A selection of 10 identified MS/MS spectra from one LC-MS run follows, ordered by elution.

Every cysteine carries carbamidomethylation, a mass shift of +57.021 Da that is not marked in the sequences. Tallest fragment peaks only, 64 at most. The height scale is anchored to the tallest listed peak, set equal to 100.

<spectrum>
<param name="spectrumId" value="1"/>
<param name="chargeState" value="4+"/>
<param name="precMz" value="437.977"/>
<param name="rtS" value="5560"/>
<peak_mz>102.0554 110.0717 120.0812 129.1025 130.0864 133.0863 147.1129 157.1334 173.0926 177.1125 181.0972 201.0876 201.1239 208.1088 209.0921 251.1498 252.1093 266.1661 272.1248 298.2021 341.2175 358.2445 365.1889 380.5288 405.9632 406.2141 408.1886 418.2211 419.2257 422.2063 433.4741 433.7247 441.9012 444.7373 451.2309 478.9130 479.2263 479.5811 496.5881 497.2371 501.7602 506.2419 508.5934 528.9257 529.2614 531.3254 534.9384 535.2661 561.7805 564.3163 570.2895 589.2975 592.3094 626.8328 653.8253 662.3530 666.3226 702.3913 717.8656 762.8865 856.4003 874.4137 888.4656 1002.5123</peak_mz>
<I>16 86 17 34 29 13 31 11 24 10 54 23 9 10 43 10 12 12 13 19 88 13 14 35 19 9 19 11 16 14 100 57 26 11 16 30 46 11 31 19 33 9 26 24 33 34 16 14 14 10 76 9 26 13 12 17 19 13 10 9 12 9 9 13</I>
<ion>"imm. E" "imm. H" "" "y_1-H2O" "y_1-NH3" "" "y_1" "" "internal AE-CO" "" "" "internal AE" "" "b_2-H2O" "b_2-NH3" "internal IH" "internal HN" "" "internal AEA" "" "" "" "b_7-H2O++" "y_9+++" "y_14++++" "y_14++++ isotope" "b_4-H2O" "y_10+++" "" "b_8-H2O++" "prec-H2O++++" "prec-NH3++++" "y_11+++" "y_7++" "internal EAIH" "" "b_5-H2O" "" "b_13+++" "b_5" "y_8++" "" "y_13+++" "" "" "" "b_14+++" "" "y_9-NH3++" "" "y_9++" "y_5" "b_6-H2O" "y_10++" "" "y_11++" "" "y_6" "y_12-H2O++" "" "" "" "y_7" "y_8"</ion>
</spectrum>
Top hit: QPAEAIHNWIRGNDK
Confidence: 99%

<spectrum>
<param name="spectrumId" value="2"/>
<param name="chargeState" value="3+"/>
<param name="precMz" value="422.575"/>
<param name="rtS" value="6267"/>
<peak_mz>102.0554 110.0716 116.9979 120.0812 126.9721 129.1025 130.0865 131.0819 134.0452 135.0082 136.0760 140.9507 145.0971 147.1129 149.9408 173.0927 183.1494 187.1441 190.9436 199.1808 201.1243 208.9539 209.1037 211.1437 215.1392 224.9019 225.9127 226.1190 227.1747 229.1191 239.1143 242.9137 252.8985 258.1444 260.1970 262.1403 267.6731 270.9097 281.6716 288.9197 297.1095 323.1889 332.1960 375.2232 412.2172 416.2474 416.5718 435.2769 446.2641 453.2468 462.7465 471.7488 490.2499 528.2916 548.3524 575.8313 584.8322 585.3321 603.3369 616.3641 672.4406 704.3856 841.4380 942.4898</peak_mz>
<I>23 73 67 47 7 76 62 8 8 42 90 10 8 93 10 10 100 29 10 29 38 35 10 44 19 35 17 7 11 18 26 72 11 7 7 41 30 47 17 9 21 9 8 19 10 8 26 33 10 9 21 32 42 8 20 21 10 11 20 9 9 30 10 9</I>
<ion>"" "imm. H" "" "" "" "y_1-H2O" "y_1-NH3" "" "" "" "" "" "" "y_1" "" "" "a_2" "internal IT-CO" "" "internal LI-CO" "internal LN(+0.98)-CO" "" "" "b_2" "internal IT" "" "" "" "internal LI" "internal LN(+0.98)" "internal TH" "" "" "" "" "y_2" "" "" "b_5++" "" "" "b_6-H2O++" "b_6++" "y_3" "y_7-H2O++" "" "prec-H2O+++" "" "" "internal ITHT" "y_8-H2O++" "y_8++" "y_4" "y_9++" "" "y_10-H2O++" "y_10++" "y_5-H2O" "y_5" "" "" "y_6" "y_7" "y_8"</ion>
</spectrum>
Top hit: PLITHTLN(+0.98)LDK
Confidence: 99%

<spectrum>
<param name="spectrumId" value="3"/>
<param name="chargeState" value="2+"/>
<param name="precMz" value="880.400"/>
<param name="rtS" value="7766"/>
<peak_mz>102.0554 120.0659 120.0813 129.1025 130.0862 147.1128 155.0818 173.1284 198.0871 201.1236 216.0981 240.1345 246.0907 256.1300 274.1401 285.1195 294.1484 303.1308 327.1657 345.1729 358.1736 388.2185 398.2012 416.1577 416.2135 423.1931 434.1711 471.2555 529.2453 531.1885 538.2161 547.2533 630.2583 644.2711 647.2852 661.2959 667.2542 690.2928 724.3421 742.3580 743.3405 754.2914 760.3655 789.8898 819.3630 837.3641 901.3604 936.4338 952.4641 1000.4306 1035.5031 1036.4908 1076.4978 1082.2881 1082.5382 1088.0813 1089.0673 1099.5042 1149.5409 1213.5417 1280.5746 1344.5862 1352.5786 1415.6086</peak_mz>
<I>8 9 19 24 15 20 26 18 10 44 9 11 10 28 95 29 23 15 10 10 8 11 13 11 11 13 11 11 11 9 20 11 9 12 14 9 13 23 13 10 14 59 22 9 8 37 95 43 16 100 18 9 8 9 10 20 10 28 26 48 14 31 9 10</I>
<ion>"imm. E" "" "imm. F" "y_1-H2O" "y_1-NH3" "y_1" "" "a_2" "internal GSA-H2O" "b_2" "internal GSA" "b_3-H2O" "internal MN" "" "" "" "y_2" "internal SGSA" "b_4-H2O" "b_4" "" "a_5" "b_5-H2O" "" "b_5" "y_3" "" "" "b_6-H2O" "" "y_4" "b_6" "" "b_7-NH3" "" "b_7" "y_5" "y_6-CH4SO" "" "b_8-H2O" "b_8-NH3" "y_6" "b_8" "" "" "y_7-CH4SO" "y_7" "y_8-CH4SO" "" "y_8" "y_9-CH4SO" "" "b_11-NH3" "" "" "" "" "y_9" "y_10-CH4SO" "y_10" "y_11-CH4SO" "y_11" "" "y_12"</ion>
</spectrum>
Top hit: LSGSAMNVVFSEDEM(+15.99)K
Confidence: 99%

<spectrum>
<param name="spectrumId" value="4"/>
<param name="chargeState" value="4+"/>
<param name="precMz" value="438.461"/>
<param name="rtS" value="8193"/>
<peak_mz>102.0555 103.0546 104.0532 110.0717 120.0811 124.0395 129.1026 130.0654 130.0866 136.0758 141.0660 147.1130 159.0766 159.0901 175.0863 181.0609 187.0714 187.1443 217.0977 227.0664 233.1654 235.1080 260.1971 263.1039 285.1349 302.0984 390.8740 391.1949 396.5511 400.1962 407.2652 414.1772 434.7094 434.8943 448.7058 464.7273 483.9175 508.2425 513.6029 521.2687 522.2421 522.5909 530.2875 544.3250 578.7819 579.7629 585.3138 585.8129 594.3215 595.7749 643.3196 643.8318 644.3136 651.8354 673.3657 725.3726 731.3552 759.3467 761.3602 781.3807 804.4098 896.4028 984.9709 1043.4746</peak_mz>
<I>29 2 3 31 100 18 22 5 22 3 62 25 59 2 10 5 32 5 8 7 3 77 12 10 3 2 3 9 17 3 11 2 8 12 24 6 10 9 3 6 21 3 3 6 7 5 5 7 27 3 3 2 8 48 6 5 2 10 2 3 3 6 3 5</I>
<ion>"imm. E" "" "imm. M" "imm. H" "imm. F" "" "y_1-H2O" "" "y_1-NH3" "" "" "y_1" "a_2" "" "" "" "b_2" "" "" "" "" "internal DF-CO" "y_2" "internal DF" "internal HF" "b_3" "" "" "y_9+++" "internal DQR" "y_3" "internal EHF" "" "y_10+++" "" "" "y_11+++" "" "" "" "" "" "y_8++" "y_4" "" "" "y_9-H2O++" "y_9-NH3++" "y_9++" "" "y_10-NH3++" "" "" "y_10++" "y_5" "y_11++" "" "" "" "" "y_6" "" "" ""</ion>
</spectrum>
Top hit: GEDFDQRVMEHFIK
Confidence: 99%

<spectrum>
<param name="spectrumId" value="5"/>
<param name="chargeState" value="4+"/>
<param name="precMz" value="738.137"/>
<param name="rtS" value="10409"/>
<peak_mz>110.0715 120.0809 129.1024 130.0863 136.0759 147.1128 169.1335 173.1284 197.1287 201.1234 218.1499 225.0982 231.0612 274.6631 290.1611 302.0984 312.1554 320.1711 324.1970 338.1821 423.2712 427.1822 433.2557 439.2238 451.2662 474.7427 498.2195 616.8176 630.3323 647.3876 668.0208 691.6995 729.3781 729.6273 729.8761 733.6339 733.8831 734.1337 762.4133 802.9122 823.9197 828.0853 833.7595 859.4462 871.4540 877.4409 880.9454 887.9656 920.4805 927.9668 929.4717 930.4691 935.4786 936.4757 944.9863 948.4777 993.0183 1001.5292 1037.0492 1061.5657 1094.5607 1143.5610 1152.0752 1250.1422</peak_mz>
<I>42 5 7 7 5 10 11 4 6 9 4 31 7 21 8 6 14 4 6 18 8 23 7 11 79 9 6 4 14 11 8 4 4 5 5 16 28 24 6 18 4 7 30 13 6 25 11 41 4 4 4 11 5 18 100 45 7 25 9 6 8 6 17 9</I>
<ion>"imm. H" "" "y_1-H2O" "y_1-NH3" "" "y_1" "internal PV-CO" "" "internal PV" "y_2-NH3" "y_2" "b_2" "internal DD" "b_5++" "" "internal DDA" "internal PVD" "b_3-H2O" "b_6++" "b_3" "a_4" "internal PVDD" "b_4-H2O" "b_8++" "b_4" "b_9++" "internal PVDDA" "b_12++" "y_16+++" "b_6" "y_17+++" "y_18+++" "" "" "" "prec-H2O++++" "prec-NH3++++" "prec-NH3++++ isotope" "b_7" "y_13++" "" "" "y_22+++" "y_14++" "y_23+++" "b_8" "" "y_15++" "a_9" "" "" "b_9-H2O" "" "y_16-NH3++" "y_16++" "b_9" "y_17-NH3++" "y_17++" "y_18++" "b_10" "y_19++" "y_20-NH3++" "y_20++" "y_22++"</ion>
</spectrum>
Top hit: HSLLPVDDAINGLSEEQRQLRQTMAK
Confidence: 99%

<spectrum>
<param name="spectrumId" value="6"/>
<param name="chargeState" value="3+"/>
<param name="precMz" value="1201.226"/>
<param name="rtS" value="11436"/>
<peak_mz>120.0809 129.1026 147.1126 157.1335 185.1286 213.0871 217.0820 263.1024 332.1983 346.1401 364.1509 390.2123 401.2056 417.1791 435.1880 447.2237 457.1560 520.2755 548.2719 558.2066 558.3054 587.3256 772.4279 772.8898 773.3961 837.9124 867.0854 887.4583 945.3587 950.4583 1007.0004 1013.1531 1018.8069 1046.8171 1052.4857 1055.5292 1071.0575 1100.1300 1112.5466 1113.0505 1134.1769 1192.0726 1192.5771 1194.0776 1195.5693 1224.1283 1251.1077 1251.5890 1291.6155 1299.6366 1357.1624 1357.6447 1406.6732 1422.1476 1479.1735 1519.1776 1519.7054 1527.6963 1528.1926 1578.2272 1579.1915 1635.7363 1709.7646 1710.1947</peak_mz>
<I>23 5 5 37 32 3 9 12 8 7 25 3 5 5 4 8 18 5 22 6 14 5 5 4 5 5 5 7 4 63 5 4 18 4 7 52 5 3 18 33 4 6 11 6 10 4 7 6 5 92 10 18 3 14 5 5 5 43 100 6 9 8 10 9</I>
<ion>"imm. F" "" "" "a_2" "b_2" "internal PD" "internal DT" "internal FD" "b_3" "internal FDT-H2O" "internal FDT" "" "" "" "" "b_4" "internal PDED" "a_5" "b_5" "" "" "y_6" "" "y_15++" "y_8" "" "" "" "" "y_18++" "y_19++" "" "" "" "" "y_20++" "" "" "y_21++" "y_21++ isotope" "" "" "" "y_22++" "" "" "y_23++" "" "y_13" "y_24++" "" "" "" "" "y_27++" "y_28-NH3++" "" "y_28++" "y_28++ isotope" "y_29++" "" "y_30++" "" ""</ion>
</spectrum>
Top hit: AIFDTPDEDPNYNPLPEERPGGFAWGEGQRLGG
Confidence: 99%

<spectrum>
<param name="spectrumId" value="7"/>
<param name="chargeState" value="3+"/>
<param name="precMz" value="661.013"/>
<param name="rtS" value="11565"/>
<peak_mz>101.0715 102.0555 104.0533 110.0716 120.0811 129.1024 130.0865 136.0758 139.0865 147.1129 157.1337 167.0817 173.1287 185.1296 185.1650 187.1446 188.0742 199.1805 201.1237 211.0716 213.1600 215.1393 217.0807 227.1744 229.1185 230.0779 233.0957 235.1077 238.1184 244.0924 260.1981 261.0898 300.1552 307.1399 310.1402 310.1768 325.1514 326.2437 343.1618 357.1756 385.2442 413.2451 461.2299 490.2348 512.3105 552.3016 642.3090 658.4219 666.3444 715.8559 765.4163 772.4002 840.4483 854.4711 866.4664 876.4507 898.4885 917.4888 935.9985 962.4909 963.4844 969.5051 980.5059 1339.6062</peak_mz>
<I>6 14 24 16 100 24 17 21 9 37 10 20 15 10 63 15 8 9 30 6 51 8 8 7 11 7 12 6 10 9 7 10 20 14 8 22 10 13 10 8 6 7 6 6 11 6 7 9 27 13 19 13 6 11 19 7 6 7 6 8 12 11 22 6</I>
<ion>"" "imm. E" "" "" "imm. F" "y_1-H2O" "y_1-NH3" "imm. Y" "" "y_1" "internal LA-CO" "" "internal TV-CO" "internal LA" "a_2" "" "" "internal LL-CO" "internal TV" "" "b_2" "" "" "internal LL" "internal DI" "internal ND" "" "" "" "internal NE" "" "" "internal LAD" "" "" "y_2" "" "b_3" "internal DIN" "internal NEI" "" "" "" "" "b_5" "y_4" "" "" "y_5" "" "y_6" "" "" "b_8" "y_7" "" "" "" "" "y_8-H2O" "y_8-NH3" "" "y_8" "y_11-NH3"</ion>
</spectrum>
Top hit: VLLADINDFNTVNEIYK
Confidence: 99%

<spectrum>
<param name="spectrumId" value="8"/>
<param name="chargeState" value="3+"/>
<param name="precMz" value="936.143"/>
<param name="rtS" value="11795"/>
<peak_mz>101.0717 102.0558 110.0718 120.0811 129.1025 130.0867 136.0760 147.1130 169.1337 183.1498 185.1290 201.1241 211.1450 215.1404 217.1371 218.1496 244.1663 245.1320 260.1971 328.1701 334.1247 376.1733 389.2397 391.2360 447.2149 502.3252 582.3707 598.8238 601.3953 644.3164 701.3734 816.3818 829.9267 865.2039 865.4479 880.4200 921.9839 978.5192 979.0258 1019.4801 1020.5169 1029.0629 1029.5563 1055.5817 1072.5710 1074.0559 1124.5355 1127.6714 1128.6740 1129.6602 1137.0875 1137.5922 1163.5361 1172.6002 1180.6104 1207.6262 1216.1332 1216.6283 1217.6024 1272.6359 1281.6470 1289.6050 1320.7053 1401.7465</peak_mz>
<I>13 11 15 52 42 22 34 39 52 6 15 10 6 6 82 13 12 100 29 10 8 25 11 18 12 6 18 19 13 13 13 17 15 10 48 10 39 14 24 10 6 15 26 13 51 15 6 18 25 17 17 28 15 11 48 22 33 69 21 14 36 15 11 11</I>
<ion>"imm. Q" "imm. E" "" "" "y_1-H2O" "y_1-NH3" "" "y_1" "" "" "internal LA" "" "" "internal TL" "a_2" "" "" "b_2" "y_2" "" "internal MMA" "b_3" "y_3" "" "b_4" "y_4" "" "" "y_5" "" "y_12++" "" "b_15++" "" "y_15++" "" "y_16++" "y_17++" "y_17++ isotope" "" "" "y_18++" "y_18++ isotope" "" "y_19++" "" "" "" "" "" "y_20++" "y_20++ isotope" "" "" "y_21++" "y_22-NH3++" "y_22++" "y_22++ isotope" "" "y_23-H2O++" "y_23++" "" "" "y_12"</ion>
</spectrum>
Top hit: LMMASESTLLAQEPREMTADVIELK
Confidence: 99%

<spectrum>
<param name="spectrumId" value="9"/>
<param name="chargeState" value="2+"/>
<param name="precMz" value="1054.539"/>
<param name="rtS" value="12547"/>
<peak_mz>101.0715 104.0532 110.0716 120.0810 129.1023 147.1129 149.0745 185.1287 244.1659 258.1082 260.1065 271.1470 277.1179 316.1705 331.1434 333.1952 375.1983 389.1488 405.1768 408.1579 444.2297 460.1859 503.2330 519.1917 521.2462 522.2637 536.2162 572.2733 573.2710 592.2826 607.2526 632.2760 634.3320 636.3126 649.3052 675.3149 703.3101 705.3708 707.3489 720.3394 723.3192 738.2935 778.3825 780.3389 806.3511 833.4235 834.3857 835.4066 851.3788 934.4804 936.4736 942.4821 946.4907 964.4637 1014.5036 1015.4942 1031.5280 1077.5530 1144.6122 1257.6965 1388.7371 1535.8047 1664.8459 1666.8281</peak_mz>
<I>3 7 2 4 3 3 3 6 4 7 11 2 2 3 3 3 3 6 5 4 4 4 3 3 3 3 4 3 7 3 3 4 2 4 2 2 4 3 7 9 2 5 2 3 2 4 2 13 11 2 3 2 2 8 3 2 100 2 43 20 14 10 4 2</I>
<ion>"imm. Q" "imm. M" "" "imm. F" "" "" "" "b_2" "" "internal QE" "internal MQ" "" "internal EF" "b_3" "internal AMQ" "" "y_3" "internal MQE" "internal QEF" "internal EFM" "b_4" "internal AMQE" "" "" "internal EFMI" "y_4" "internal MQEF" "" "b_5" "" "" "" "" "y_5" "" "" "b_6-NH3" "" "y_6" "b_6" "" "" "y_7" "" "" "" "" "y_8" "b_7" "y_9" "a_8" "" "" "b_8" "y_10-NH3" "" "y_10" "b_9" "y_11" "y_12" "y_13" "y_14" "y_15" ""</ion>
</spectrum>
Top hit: LAMQEFMILPVGAANFREA
Confidence: 99%

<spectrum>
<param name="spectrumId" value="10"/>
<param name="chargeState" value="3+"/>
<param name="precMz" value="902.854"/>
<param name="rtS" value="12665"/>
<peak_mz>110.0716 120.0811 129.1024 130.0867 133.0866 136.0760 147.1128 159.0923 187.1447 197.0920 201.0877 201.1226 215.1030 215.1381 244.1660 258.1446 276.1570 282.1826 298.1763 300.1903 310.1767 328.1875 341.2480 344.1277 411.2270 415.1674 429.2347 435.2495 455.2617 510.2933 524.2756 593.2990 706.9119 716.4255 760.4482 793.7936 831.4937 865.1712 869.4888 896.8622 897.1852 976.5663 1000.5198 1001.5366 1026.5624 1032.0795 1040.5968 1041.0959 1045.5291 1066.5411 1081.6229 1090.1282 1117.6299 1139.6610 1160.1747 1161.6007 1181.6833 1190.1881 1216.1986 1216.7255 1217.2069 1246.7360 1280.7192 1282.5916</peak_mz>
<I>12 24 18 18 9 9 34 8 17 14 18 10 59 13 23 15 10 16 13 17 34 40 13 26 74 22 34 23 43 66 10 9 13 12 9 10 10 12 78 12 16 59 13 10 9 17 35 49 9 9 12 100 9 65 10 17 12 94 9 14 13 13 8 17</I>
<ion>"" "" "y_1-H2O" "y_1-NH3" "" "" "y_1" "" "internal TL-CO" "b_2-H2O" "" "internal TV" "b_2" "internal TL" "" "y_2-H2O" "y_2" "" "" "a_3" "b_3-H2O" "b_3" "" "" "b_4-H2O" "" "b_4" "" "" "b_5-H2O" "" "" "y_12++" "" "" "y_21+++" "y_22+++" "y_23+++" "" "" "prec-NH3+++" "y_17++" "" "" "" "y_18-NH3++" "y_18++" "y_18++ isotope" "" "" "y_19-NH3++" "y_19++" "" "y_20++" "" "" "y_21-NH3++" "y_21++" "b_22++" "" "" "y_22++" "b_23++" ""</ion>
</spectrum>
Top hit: (+42.01)-ATLTVVQPLTLDRDVARAIELLEK
Confidence: 90%

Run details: Sampled organism(s): Homo sapiens. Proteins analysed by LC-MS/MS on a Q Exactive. Sample details: method: Q Exactive, LC-MS/MS. Fragmentation was carried out by HCD.